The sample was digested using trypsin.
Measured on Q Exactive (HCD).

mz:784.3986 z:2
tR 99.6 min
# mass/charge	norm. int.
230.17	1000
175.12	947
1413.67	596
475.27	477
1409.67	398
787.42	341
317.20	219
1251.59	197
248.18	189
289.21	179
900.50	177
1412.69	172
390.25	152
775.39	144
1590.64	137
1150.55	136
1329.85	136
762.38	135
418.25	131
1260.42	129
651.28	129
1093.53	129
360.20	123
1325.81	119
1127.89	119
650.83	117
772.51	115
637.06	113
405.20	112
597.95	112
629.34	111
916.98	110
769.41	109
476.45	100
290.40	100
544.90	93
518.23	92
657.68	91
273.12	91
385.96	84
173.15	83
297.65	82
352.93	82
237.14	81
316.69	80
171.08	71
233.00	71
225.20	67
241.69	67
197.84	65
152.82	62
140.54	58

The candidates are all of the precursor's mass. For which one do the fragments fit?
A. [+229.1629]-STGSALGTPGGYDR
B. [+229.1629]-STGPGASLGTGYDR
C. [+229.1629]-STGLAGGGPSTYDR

Select B ([+229.1629]-STGPGASLGTGYDR). b and y ions matched in the spectrum: 7 for A, 10 for B and 7 for C.

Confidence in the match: 0.99
Peak labels: 230.17 (intact tag); 175.12 (y1); 475.27 (b3); 787.42 (b7); 317.20 (b1); 1251.59 (y13); 289.21 (a1); 900.50 (b8); 390.25 (a2); 775.39 (parent-H2O++); 1150.55 (y12); 418.25 (b2); 651.28 (y6-NH3); 1093.53 (y11); 629.34 (b5); 769.41 (b7-H2O); 273.12 (y2-NH3)